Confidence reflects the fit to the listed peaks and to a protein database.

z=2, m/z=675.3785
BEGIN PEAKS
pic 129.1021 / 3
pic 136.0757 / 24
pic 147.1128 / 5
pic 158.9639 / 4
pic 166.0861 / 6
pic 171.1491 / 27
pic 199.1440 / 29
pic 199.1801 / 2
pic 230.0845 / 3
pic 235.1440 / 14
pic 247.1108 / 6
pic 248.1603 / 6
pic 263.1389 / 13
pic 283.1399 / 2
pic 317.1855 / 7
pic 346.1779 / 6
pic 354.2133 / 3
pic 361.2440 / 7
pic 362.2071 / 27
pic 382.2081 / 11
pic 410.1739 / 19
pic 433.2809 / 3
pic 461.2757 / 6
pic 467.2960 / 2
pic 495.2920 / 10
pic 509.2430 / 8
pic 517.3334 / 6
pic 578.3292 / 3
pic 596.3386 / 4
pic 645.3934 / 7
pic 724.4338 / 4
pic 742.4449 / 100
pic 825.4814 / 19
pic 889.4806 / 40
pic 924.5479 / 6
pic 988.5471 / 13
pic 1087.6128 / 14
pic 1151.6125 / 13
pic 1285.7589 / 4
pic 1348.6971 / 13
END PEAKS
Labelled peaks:
147.1128  y1
248.1603  y2
361.2440  y3
517.3334  y5
645.3934  y7
742.4449  y8
889.4806  y9
988.5471  y10
1151.6125  y11
199.1440  b2
362.2071  b3
461.2757  b4
129.1021  y1-H2O
724.4338  y8-H2O
825.4814  y9-CH4SO
924.5479  y10-CH4SO
1087.6128  y11-CH4SO
171.1491  a2
433.2809  a4
235.1440  int. VY-CO
247.1108  int. VM[+15.9949]
263.1389  int. VY
283.1399  int. PGAG
382.2081  int. PGAGV
410.1739  int. YVM[+15.9949]
495.2920  int. PGAGVI
509.2430  int. VYVM[+15.9949]
136.0757  imm. Y
Best match: VVYVM[+15.9949]PGAGVITK (near certain)
Elemental formula: C62H104N14O17S | Share of listed intensity explained: 88% | Bond coverage: 9 of 12 | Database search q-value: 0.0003 | From protein: Putative signal peptidase I (NVIE_017480, A0A060HR70) | Position in protein: 129-141

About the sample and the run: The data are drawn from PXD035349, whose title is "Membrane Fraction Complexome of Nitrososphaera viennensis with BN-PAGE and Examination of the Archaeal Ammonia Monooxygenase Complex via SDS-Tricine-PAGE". The sample derives from Nitrososphaera viennensis EN76. Membrane fractions were isolated by ultracentrifugation, solubilised with DDM and separated by 3-12% BN-PAGE or 15% SDS-Tricine-PAGE. Gel bands were reduced, alkylated and digested with trypsin, chymotrypsin or GluC, then desalted on C18 StageTips. Analysis by nanoLC-MS/MS on a Q Exactive HF-X with HCD. Conditions of this sample: strain: EN76; material: membrane fraction; medium: freshwater medium with ammonium chloride and pyruvate; setting: continuous bioreactor culture; extract: n-dodecyl-beta-D-maltoside solubilised membrane proteins, gel bands. Proteolysis was carried out with trypsin. Peaks come from MaxQuant's processed lists, in which most multiply charged fragments are given as 1+.